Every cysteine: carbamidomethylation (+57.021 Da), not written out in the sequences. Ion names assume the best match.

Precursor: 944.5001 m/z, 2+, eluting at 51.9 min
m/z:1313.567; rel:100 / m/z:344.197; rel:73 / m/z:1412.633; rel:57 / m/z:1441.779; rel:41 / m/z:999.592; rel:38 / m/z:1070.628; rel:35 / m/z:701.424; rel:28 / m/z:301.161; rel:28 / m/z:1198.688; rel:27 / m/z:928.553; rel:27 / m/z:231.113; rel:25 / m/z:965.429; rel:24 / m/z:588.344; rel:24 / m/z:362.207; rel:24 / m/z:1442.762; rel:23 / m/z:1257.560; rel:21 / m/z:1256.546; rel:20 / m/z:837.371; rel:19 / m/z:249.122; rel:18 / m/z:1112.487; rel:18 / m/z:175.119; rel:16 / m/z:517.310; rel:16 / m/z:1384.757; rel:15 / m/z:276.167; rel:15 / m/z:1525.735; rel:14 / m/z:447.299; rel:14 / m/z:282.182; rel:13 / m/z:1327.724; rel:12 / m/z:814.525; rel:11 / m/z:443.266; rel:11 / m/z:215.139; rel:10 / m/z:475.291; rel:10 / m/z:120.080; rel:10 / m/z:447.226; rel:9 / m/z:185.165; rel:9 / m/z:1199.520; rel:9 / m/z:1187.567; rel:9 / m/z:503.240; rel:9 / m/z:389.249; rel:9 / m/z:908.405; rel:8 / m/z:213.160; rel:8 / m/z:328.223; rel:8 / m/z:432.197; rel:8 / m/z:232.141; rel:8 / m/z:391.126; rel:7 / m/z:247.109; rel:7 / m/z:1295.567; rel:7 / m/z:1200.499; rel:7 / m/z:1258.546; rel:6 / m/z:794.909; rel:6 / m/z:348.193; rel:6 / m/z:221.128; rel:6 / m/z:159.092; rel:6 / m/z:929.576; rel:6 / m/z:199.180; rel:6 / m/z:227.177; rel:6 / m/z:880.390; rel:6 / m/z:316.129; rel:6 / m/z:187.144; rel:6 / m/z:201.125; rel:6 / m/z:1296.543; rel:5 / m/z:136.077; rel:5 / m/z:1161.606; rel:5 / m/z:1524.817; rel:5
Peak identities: none
Best hit: unassigned
Precursor neutral mass: 1886.986 Da

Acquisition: Organisms in this study: Legionella pneumophila subsp. pneumophila and Legionella pneumophila subsp. pneumophila str. Philadelphia 1. Endogenous methylcrotonyl-CoA carboxylase from Legionella pneumophila was purified by affinity chromatography and resolved by SDS-PAGE. Excised gel bands were analysed by mass spectrometry to confirm the protein components identified in the cryo-EM structure. The proteins were cleaved with trypsin. MS used: Orbitrap Exploris 240.